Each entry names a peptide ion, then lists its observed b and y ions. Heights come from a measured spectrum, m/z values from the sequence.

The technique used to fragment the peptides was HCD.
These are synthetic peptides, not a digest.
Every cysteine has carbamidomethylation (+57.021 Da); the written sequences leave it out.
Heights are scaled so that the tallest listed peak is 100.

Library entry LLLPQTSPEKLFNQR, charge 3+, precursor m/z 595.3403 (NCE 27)
227.1754 32 [b2]
340.2595 5 [b3]
516.2853 1 [y8(2+)]
559.8013 1 [y9(2+)]
564.2889 2 [y4]
610.3251 5 [y10(2+)]
674.3544 5 [y11(2+)]
677.3729 2 [y5]
722.8808 100 [y12(2+)]
779.4229 32 [y13(2+)]
835.9648 4 [y14(2+)]
1031.5632 3 [y8]
1219.6429 2 [y10]

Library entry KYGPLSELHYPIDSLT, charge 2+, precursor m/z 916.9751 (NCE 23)
120.0655 2 [y1]
292.1656 7 [b2]
559.3239 3 [b5]
594.8060 4 [b10(2+)]
643.3324 4 [b11(2+)]
645.3454 41 [y6]
646.3559 7 [b6]
699.8745 21 [b12(2+)]
757.3879 51 [b13(2+)]
771.3959 5 [y14(2+)]
775.3985 5 [b7]
800.9039 28 [b14(2+)]
808.4087 17 [y7]
852.9276 6 [y15(2+)]
857.4460 100 [b15(2+)]
888.4825 11 [b8]
945.4677 7 [y8]
1025.5415 16 [b9]
1058.5516 3 [y9]
1187.5942 3 [y10]
1188.6047 39 [b10]
1541.7845 2 [y14]

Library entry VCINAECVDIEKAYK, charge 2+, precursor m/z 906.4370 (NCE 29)
147.1128 9 [y1]
260.1064 100 [b2]
310.1761 16 [y2]
373.1904 16 [b3]
381.2133 15 [y3]
487.2333 8 [b4]
509.3082 15 [y4]
558.2704 12 [b5]
627.8054 2 [y10(2+)]
638.3508 15 [y5]
663.3239 3 [y11(2+)]
687.3130 6 [b6]
720.3454 14 [y12(2+)]
751.4349 13 [y6]
751.8525 1 [b13(2+)]
776.8875 20 [y13(2+)]
847.3437 1 [b7]
856.9028 16 [y14(2+)]
866.4618 17 [y7]
946.4121 4 [b8]
965.5302 13 [y8]
1061.4391 5 [b9]
1125.5609 32 [y9]
1254.6035 28 [y10]
1325.6406 26 [y11]
1439.6835 38 [y12]
1502.6978 4 [b13]
1552.7676 16 [y13]

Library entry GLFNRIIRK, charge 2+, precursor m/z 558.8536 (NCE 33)
147.1128 60 [y1]
171.1128 20 [b2]
485.8009 100 [b8(2+)]
529.3820 20 [y4]
588.3253 40 [b5]
701.4093 40 [b6]
814.4934 60 [b7]

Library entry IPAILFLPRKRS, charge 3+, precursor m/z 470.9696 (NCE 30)
211.1441 5 [b2]
282.1812 8 [b3]
378.7456 1 [y6(2+)]
395.2653 3 [b4]
452.2798 9 [y7(2+)]
508.8218 29 [y8(2+)]
565.3638 57 [y9(2+)]
600.8824 100 [y10(2+)]
649.4088 90 [y11(2+)]

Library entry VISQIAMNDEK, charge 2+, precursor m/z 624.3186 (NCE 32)
147.1128 9 [y1]
213.1598 60 [b2]
276.1554 16 [y2]
300.1918 8 [b3]
391.1823 11 [y3]
428.2504 11 [b4]
505.2253 25 [y4]
518.2424 1 [y9(2+)]
541.3344 3 [b5]
636.2657 31 [y5]
707.3029 85 [y6]
820.3869 55 [y7]
948.4455 9 [y8]
1035.4775 100 [y9]
1148.5616 5 [y10]

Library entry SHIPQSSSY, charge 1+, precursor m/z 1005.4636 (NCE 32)
225.0982 59 [b2]
269.1132 5 [y2]
338.1823 49 [b3]
443.1772 4 [y4]
563.2936 2 [b5]
571.2358 4 [y5]
668.2886 100 [y6]
781.3727 9 [y7]

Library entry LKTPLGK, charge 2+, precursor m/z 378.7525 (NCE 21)
147.1128 3 [y1]
204.1343 6 [y2]
242.1863 28 [b2]
317.2183 2 [y3]
322.2105 15 [y6(2+)]
343.2340 7 [b3]
414.2711 23 [y4]
515.3188 100 [y5]
610.3923 1 [b6]
643.4138 17 [y6]

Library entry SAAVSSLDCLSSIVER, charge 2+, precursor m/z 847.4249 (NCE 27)
159.0764 14 [b2]
175.1190 8 [y1]
230.1135 77 [b3]
304.1616 13 [y2]
329.1819 26 [b4]
403.2299 21 [y3]
416.2140 10 [b5]
503.2460 5 [b6]
516.3140 7 [y4]
596.3055 2 [y10(2+)]
603.3461 18 [y5]
616.3301 3 [b7]
683.3376 4 [y12(2+)]
690.3781 37 [y6]
731.3570 4 [b8]
732.8718 8 [y13(2+)]
768.3903 3 [y14(2+)]
803.4622 16 [y7]
891.3876 2 [b9]
963.4928 29 [y8]
1004.4717 2 [b10]
1078.5198 74 [y9]
1091.5038 2 [b11]
1191.6038 28 [y10]
1278.6359 46 [y11]
1365.6678 100 [y12]
1464.7363 7 [y13]
1535.7734 2 [y14]

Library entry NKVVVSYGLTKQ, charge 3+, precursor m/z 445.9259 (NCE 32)
147.0764 61 [y1]
243.1452 24 [b2]
275.1714 52 [y2]
342.2136 46 [b3]
376.2191 59 [y3]
441.2820 76 [b4]
489.3031 22 [y4]
540.3504 30 [b5]
546.3246 100 [y5]
547.3162 22 [y10(2+)]
627.3824 39 [b6]
709.3879 26 [y6]
796.4199 15 [y7]

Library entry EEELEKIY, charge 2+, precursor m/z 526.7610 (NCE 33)
182.0812 100 [y1]
259.0925 13 [b2]
295.1652 13 [y2]
333.1971 2 [y5(2+)]
388.1351 5 [b3]
423.2602 21 [y3]
501.2191 3 [b4]
552.3028 20 [y4]
630.2617 3 [b5]
665.3868 9 [y5]
758.3567 5 [b6]
794.4294 7 [y6]
871.4407 10 [b7]
923.4720 3 [y7]

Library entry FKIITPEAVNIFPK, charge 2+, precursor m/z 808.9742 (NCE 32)
147.1128 10 [y1]
244.1656 54 [y2]
276.1707 95 [b2]
389.2547 77 [b3]
391.2340 20 [y3]
450.7631 2 [b8(2+)]
502.3388 18 [b4]
504.3181 8 [y4]
507.7846 5 [y9(2+)]
557.3188 3 [b10(2+)]
558.3084 6 [y10(2+)]
603.3865 16 [b5]
618.3610 19 [y5]
717.4294 6 [y6]
735.4399 3 [y13(2+)]
788.4665 12 [y7]
900.5189 3 [b8]
917.5091 4 [y8]
999.5873 4 [b9]
1014.5618 100 [y9]
1113.6302 10 [b10]
1115.6095 64 [y10]
1226.7144 6 [b11]
1228.6936 52 [y11]
1341.7777 38 [y12]
1373.7827 3 [b12]

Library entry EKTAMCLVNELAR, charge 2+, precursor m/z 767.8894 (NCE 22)
175.1190 17 [y1]
246.1561 9 [y2]
258.1448 33 [b2]
359.1925 20 [b3]
359.2401 8 [y3]
430.2296 16 [b4]
488.2827 6 [y4]
561.2701 25 [b5]
602.3256 73 [y5]
639.3207 8 [y11(2+)]
701.3940 39 [y6]
703.3682 29 [y12(2+)]
721.3008 7 [b6]
814.4781 38 [y7]
834.3848 9 [b7]
933.4532 23 [b8]
974.5088 100 [y8]
1047.4962 7 [b9]
1105.5493 62 [y9]
1176.5864 64 [y10]
1277.6340 97 [y11]
1360.6599 6 [b12]